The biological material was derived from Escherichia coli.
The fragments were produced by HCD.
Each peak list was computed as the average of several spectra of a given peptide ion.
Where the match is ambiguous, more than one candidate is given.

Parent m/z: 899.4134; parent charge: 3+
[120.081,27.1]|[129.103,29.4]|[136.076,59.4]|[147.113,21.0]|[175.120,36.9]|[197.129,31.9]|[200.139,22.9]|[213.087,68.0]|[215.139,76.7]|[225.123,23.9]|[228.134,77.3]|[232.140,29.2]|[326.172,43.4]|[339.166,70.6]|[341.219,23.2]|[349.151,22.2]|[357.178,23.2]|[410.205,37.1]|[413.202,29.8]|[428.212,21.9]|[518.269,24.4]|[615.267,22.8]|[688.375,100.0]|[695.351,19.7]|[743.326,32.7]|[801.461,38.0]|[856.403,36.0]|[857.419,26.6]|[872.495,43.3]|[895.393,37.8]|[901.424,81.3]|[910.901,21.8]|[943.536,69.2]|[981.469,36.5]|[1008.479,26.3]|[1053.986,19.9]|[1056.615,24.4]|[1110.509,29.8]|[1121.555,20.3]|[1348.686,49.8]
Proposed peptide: ELNAYITAGIENC(+57.02)HESYQLEEGR (prob. 0.90)
Modified residues: carbamidomethylation on C13
Monoisotopic mass: 2695.2184 Da
Cleavages seen: 8 of 22
Source protein: Adenine deaminase (ade, P31441)
Species: Escherichia coli
Peak identities:
175.12 → y1
232.14 → y2
981.47 → y8
1110.51 → y9
910.90 → y15^2
856.40 → y22^3
357.18 → b3
428.21 → b4
225.12 → b2-H2O
339.17 → b3-H2O
410.21 → b4-H2O
215.14 → a2
349.15 → NAY internal
136.08 → immonium Y